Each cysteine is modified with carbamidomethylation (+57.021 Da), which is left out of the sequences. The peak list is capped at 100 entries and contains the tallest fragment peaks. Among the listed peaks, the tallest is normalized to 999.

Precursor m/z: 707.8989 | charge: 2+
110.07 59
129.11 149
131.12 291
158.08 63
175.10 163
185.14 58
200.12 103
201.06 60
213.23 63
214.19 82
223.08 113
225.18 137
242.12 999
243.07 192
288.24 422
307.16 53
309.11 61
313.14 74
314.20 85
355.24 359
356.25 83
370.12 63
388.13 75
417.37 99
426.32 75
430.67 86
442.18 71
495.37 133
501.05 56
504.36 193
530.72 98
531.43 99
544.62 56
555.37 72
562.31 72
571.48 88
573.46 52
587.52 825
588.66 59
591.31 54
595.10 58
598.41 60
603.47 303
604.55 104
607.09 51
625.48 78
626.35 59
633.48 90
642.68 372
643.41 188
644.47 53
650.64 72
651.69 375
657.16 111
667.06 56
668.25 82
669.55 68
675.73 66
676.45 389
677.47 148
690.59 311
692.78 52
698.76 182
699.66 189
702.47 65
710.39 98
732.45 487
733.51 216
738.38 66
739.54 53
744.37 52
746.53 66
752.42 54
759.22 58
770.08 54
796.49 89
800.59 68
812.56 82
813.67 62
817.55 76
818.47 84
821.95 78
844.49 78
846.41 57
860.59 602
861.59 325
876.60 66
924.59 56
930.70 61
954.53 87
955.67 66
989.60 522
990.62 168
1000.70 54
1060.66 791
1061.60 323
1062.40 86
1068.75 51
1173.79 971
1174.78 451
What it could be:
* LQLAEKEVSELR [0.99]
Mods: none | Protein match: Uncharacterized protein (TGME49_239300, S8GG84) | Precursor neutral mass: 1413.783 Da | Order not fixed by the main ion series: none
Ion assignments: 242.12 (b2); 1173.79 (y10); 587.52 (y10^2+); 1060.66 (y9); 860.59 (y7); 989.60 (y8); 732.45 (y6); 1174.78 (y10 iso1); 288.24 (y2); 651.69 (y11^2+); 355.24 (b3); 861.59 (y7 iso1); 1061.60 (y9 iso1); 603.47 (y5); 733.51 (y6 iso1); 504.36 (y4); 990.62 (y8 iso1); 175.10 (y1); 225.18 (b2-NH3); 495.37 (y8^2+); 604.55 (y5 iso1); 417.37 (y3); 356.25 (b3 iso1); 214.19 (a2); 812.56 (b7); 426.32 (b4); 555.37 (b5); 158.08 (y1-NH3)

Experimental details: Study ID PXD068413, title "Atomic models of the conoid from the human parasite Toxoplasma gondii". Taxonomy: Toxoplasma gondii. Protein digestion was performed with trypsin. Spectra from Orbitrap Eclipse. MS2 resolution: low (0.5 m/z tolerance).